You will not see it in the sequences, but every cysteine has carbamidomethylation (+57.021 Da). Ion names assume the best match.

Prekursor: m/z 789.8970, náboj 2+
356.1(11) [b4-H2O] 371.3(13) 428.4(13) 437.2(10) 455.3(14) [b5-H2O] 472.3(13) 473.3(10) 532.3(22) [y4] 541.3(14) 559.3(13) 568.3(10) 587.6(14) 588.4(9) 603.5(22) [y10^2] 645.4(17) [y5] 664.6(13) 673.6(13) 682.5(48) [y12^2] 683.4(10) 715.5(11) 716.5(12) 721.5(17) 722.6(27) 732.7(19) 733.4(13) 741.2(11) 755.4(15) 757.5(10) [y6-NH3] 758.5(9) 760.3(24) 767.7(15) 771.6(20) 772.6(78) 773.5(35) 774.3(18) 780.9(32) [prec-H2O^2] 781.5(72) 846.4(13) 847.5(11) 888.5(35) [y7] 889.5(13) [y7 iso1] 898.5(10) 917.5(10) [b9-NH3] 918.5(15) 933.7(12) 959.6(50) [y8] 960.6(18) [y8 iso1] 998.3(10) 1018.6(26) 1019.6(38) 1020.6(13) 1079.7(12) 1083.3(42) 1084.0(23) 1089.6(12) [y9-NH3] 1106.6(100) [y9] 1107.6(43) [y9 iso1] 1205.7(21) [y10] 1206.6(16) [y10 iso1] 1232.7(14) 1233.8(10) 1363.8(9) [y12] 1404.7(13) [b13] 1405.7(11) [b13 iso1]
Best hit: NTGTVFANEINKDR
Probability: 0.99
Elemental formula: C66H107N21O24
Calculated mass: 1577.7798 Da
Precursor mass error: -0.2 ppm
Explained intensity: 40%
Bond coverage: 8 of 13
Precursor neutral mass: 1577.779 Da
Stretches of unproven order: N1-T2, G3-T4, N8-E9, N11-D13

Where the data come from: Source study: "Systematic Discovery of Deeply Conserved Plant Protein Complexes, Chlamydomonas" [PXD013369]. Material from Chlamydomonas reinhardtii was analysed. Conditions of this sample: run type: fraction series; strain: UTEX 2337 (cell wall-less); material: whole cells; extract: nuclear extract (CelLytic PN kit); method: size exclusion fractionation (BioSep-SEC-s4000), Orbitrap Fusion; fraction: 27. The sample was digested using trypsin. Fragment m/z values are accurate only to about 0.5.